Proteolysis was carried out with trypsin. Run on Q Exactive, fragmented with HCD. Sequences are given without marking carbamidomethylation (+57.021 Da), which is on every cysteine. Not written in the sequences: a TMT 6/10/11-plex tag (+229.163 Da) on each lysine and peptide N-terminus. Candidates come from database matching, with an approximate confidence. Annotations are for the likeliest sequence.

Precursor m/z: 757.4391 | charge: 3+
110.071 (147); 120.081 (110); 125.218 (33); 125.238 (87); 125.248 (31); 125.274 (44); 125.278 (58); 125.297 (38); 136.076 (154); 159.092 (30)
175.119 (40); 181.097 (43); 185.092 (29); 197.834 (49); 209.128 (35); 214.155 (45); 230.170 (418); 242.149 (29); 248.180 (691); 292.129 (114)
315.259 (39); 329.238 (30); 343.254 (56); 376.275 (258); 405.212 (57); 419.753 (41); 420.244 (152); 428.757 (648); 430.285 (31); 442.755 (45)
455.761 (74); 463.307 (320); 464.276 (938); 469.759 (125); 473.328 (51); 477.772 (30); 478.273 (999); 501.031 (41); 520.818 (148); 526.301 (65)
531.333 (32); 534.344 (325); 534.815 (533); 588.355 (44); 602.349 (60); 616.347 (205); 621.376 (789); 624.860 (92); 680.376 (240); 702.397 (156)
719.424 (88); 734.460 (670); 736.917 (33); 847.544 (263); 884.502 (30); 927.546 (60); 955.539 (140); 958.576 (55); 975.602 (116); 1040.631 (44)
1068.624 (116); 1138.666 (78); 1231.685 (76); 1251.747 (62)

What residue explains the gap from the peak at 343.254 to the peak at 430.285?
The observed gap, 87.031, agrees with the residue mass of serine (S), 87.032.

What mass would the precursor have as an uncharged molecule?
The m/z less the proton mass (1.00728), all multiplied by 3, is 2269.295 Da.

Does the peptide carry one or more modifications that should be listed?
Yes. To report: oxidation on M6.

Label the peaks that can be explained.
* 376.275 = y1 +K
* 463.307 = y2 +S
* 534.344 = y3 +A
* 621.376 = y4 +S
* 734.460 = y5 +L
* 847.544 = y6 +I
* 975.602 = y7 +Q
* 1138.666 = y8 +Y
* 1251.747 = y9 +L
* 343.254 = b1 +I
* 430.285 = b2 +S
* 531.333 = b3 +T
* 588.355 = b4 +G
* 702.397 = b5 +N
* 958.576 = y7-17
* 884.502 = b7-64
* 955.539 = b8-64
* 1068.624 = b9-64
* 1231.685 = b10-64
* 315.259 = a1
* 405.212 = internal LYQ
* 136.076 = immonium Y
* 230.170 = intact tag

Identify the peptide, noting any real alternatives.
1. ISTGNM(+15.99)VALYQILSASK	0.90

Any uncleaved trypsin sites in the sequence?
Missed cleavages: none.

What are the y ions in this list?
y1, y2, y3, y4, y5, y6, y7, y8 and y9.

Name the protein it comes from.
Kininogen (Fragments) (P83856), residues 20 to 36.